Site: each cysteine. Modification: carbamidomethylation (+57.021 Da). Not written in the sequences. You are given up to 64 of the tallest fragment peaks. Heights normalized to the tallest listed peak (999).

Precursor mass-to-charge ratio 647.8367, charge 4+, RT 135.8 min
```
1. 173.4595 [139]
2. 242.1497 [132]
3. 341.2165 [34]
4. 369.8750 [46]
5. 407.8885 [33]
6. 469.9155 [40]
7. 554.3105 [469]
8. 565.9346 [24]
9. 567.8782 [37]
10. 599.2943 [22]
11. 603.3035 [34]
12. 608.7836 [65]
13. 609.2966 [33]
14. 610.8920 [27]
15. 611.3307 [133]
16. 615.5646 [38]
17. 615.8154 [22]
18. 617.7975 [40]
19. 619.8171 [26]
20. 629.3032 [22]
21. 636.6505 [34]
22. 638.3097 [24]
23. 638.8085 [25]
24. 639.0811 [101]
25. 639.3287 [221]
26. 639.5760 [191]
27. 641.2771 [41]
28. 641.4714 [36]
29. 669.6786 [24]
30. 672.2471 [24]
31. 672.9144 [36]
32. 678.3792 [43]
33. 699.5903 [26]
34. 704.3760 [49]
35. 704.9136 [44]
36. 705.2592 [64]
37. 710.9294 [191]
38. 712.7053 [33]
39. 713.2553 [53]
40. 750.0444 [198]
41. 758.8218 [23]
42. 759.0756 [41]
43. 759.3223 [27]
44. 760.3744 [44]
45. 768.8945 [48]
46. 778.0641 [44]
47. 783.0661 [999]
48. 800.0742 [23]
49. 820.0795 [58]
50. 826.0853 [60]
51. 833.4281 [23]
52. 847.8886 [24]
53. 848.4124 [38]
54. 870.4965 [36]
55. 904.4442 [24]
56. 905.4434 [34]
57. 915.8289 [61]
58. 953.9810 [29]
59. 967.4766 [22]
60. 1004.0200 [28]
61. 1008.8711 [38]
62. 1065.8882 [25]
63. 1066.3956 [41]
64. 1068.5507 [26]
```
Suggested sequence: LQVNQVVIHEDFIQSCFDRLK
Confidence in the match: 75%
Next best: none of these (25%)
Measured neutral mass: 2587.318 Da
Ions assigned:
mz,ion
847.8886,y_13++
904.4442,y_14++
603.3035,y_14+++
953.9810,y_15++
750.0444,y_18+++
783.0661,y_19+++
242.1497,b_2
341.2165,b_3

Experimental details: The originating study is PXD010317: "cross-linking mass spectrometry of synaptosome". The sample analysed here came from Mus musculus. Sample details: run type: fraction series; strain: C57BL/6; material: hippocampus; extract: synaptosome fraction; treatment: DSSO cross-linking; fraction: SCX fraction 17. Protease: trypsin. The peptide ions were fragmented by CID; the mass spectrometer was LTQ Orbitrap Elite.